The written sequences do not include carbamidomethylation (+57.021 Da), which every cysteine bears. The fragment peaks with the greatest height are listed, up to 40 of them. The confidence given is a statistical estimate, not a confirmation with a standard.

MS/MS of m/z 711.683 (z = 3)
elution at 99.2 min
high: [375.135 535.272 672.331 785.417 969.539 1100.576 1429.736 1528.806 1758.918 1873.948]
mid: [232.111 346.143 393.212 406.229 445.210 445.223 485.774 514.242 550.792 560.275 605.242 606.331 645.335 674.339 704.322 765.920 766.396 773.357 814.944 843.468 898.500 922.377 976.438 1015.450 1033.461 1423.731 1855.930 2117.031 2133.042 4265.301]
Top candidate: CVDMVVSELMAIIHEATSK
Probability: 99%
Mods: only the fixed ones
Molecular formula: C90H153N23O30S3
Calculated mass: 2132.0316 Da
Intensity explained: 75%
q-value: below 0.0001
Measured neutral mass: 2132.027 Da
Residues the ladder does not order: C1-V2, M4-V5, S7-L9, A16-K19
Annotation:
y17 1873.95
y13 1429.74
y9 969.54
y14 1528.81
b3 375.14
y7 785.42
y6 672.33
y5 535.27
y10 1100.58
y16 1758.92
y8 898.50
VDMV internal 445.21
precursor 2133.04
a2 232.11
y4 406.23
VDM internal 346.14
y7++ 393.21
y10++ 550.79
b9-H2O 1015.45
b5 605.24
y17-H2O 1855.93
b9 1033.46

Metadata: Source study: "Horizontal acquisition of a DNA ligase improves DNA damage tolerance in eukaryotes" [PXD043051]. Source species: Adineta vaga. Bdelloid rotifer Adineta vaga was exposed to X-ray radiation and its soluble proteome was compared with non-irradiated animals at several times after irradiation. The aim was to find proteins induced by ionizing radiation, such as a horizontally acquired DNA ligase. Conditions of this sample: material: whole animal soluble protein extract. The peptides come from proteins digested with trypsin. Acquisition was done on timsTOF Pro.